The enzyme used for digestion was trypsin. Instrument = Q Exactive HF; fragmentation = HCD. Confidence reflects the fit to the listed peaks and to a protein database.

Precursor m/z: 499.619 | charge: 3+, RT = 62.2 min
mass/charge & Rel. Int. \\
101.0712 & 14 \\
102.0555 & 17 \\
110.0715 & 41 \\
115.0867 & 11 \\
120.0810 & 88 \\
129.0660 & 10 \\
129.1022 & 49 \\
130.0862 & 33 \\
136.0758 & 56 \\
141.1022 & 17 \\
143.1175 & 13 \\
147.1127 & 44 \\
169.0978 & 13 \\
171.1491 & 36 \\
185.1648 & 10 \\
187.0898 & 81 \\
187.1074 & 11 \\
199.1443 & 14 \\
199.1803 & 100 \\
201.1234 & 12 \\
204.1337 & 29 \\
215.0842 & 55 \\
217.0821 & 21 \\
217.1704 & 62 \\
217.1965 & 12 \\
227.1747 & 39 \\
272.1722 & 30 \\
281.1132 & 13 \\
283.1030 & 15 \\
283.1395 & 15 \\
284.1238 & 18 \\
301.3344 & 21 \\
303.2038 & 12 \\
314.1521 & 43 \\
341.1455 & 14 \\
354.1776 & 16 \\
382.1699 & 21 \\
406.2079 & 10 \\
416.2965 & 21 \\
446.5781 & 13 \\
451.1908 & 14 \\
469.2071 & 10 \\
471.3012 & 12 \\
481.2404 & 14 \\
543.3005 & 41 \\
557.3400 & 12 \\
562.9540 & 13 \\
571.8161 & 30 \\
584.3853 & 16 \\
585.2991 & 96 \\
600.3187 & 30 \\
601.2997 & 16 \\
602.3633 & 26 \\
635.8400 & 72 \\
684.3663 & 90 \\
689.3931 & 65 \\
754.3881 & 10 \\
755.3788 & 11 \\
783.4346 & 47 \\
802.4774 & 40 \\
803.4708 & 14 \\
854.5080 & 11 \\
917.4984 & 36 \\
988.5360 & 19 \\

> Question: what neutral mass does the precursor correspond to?
Subtract 1.00728 from the m/z and multiply the result by 3: 1495.835 Da.

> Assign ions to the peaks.
102.0555	immonium E
129.1022	y1-18
130.0862	y1-17
147.1127	y1
199.1803	a2
227.1747	b2
283.1395	AGGP internal
284.1238	PAD internal
341.1455	GPAD internal
416.2965	y3
543.3005	y10^2
571.8161	y11^2
600.3187	y12^2
602.3633	y5
635.8400	y13^2
689.3931	y6
802.4774	y7
917.4984	y8
988.5360	y9

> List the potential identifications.
ILAGGPADLSGELRK
Est. probability: 99%
Close rivals: none